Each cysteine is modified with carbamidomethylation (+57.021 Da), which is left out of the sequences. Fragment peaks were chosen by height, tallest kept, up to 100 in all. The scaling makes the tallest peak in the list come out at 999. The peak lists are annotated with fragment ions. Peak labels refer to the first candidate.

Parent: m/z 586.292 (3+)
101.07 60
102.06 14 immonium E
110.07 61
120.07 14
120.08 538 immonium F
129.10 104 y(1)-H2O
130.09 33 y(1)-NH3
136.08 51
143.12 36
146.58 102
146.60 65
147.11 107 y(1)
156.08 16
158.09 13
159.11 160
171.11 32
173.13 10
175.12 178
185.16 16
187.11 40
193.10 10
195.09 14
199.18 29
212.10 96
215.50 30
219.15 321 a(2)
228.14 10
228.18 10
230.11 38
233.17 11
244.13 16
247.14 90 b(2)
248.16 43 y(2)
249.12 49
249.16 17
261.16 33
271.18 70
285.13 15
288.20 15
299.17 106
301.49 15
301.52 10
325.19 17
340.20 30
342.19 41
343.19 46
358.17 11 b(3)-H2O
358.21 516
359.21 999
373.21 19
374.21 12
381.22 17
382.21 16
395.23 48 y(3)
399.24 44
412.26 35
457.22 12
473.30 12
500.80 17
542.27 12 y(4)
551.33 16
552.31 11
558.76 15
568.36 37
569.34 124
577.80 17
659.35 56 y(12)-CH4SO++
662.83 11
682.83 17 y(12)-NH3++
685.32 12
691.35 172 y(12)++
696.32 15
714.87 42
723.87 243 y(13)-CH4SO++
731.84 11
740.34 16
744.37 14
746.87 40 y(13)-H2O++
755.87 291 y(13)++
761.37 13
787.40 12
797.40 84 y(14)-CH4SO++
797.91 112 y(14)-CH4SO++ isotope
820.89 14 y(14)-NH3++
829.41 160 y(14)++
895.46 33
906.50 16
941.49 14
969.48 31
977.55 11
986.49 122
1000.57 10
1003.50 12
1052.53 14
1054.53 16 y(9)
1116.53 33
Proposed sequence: VFEGNRPTNSIM(ox)FTK (confidence 99%)
Modifications: oxidation on M12; Formula: C77H121N21O24S; Share of listed intensity explained: 39%; Bond coverage: 8 of 14; Residues the ladder does not order: G4-R6, P7-I11

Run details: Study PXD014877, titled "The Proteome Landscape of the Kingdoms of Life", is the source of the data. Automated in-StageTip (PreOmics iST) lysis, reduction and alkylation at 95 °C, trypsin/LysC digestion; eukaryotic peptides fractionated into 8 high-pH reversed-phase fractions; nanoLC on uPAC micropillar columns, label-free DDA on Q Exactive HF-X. Experimental condition: organism: Gallus gallus; fraction: high-pH fraction 7. Proteolysis was carried out with trypsin. Fragment ions were generated by HCD.